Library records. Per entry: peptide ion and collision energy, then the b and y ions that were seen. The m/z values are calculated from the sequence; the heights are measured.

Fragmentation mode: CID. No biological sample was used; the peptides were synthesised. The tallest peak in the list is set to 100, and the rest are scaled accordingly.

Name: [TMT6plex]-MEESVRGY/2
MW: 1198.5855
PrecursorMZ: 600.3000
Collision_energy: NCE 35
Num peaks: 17
239.103 11 y2+
247.640 2 y4++
355.677 2 y6++
361.211 30 b1+
395.204 8 y3+
420.198 5 y7++
481.252 100 b6++
490.253 61 b2+
494.272 14 y4+
509.763 24 b7++
581.304 61 y5+
619.296 47 b3+
706.328 38 b4+
710.347 29 y6+
805.396 36 b5+
839.389 30 y7+
961.497 3 b6+

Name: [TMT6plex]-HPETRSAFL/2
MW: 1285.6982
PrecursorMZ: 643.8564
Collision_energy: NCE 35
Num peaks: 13
279.170 2 y2+
367.229 47 b1+
425.740 7 b5++
460.745 7 y8++
464.282 2 b2+
469.256 2 b6++
504.775 9 b7++
578.309 22 b8++
593.324 34 b3+
694.372 43 b4+
823.431 1 y7+
920.484 100 y8+
1008.542 2 b7+

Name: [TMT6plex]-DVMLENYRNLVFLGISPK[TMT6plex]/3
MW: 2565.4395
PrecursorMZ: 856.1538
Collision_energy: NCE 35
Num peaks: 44
345.197 19 b1+
376.276 29 y1+
444.266 10 b2+
473.328 68 y2+
545.347 2 y8++
560.361 38 y3+
575.306 16 b3+
601.889 3 y9++
625.824 11 b8++
658.911 3 y10++
673.445 13 y4+
682.845 11 b9++
688.390 15 b4+
730.466 65 y5+
736.961 5 y11++
739.387 34 b10++
788.921 44 b11++
817.433 31 b5+
818.493 22 y12++
843.550 14 y6+
862.456 51 b12++
875.514 30 y13++
918.998 66 b13++
931.476 12 b6+
940.036 15 y14++
947.508 100 b14++
990.619 36 y7+
996.578 17 y15++
1004.050 56 b15++
1047.566 58 b16++
1062.098 26 y16++
1089.687 8 y8+
1094.539 6 b7+
1096.093 9 b17++
1111.632 38 y17++
1202.771 4 y9+
1250.640 2 b8+
1316.814 5 y10+
1477.767 3 b10+
1576.835 5 b11+
1723.904 2 b12+
1750.021 1 y13+
1836.988 2 b13+
1894.009 1 b14+

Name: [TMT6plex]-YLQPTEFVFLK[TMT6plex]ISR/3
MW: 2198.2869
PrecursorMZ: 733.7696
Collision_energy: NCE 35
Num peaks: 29
262.151 3 y2+
375.235 6 y3+
393.234 30 b1+
423.292 4 y5++
496.826 10 y6++
506.318 27 b2+
546.361 13 y7++
619.895 60 y8++
634.376 93 b3+
684.416 7 y9++
783.466 100 y11++
832.477 6 b5+
845.577 16 y5+
847.496 16 y12++
904.038 46 y13++
913.037 37 b11++
961.519 43 b6+
969.579 24 b12++
992.645 36 y6+
1013.095 67 b13++
1091.714 15 y7+
1108.588 15 b7+
1207.656 10 b8+
1238.782 7 y8+
1354.724 3 b9+
1367.825 3 y9+
1467.808 1 b10+
1468.873 3 y10+
1565.925 13 y11+

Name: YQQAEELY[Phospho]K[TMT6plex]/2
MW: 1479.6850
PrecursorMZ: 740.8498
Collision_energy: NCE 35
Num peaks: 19
292.129 17 b2+
376.276 36 y1+
420.188 14 b3+
431.220 4 y4++
491.225 14 b4+
495.741 1 y5++
531.260 2 y6++
595.289 24 y7++
619.305 76 y2+
620.267 54 b5+
659.318 6 y8++
732.389 100 y3+
749.310 4 b6+
861.432 10 y4+
862.394 23 b7+
990.475 23 y5+
1061.512 40 y6+
1105.424 13 b8+
1189.570 4 y7+

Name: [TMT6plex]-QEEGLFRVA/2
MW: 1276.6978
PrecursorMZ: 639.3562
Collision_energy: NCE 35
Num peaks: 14
345.224 2 y3+
358.229 10 b1+
487.271 21 b2+
492.293 3 y4+
545.298 100 b7++
594.832 23 b8++
605.377 2 y5+
616.314 30 b3+
662.398 33 y6+
673.335 11 b4+
786.419 36 b5+
791.441 22 y7+
920.484 16 y8+
933.488 13 b6+

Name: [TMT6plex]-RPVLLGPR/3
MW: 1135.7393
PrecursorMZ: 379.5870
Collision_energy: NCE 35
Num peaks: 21
175.119 12 y1+
193.639 14 b1++
221.642 2 y4++
242.166 2 b2++
272.172 6 y2+
278.184 12 y5++
291.700 6 b3++
329.193 39 y3+
348.242 20 b4++
386.271 5 b1+
404.784 19 b5++
433.295 100 b6++
442.277 57 y4+
481.821 17 b7++
483.324 1 b2+
555.361 23 y5+
582.393 1 b3+
654.430 2 y6+
695.477 1 b4+
751.482 11 y7+
865.582 2 b6+

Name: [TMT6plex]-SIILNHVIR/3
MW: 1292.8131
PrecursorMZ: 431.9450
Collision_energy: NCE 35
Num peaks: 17
175.119 13 y1+
262.669 54 y4++
288.203 49 y2+
317.202 14 b1+
319.690 38 y5++
376.232 26 y6++
387.271 93 y3+
454.282 74 b6++
489.316 9 y8++
503.816 25 b7++
524.330 65 y4+
543.370 100 b3+
560.358 19 b8++
638.373 53 y5+
656.454 45 b4+
751.457 14 y6+
770.497 45 b5+

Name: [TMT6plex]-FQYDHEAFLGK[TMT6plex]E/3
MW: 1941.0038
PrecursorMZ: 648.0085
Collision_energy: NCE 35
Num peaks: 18
447.268 5 y6++
460.727 11 b5++
505.318 7 y2+
511.790 6 y7++
525.248 27 b6++
560.767 100 b7++
562.340 58 y3+
580.319 5 y8++
634.301 51 b8++
668.361 2 b3+
675.424 28 y4+
690.843 27 b9++
719.364 9 y10++
783.387 12 b4+
822.492 21 y5+
893.529 18 y6+
920.446 3 b5+
1022.572 3 y7+

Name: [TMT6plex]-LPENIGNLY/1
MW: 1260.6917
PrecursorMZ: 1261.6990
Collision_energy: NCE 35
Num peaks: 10
440.307 1 b2+
569.350 23 b3+
579.314 3 y5+
683.393 50 b4+
693.357 8 y6+
796.477 59 b5+
853.498 21 b6+
919.452 99 y8+
967.541 84 b7+
1080.625 100 b8+